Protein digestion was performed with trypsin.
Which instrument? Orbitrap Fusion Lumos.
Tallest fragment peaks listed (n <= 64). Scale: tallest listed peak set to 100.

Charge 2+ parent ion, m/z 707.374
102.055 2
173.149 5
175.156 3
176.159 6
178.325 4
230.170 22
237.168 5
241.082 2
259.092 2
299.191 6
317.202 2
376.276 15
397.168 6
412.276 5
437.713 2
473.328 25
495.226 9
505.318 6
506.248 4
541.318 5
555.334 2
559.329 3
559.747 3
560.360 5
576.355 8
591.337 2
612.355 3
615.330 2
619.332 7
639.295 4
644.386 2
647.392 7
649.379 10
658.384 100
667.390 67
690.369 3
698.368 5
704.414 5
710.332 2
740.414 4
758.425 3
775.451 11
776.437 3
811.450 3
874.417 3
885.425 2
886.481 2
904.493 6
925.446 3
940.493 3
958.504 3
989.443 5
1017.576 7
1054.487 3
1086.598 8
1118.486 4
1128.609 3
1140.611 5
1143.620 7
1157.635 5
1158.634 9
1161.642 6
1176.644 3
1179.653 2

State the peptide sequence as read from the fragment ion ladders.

Precursor (2+) at m/z 707.374: neutral mass 1412.733 Da.

y series, read from the C-terminus, beginning at water plus a proton (19.018):
y1 376.276: +357.258 = K(+229.16)
y2 505.318: +129.042 = E
y3 576.355: +71.037 = A
y4 704.414: +128.059 = Q
y5 775.451: +71.037 = A
y6 904.493: +129.042 = E
y7 1017.576: +113.083 = L/I
The gap from the last y ion to the whole peptide (MH+) is 396.16, which corresponds to S(+79.97) with the terminal +229.16

Starting from a proton (1.007), the b series reads from the N-terminus:
b1 397.168: +396.161 = S(+79.97) with the terminal +229.16
b3 639.295: +242.127 = a mass that would fit E + L/I
b4 710.332: +71.037 = A

Peptide: (tmt)-S(ph)LEAQAEK(tmt) | calculated mass: 1412.732 Da. Caveat: nothing in these steps tells L from I.

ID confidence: 0.99
Marked peaks:
376.276	y1
505.318	y2
576.355	y3
704.414	y4
775.451	y5
904.493	y6
1017.576	y7
397.168	b1
639.295	b3
710.332	b4
559.329	y3-NH3
758.425	y5-NH3
886.481	y6-H2O
412.276	b2-H3PO4
541.318	b3-H3PO4
612.355	b4-H3PO4
740.414	b5-H3PO4
811.450	b6-H3PO4
940.493	b7-H3PO4
658.384	prec-H3PO4++
698.368	prec-H2O++
102.055	E immonium
230.170	cleaved tag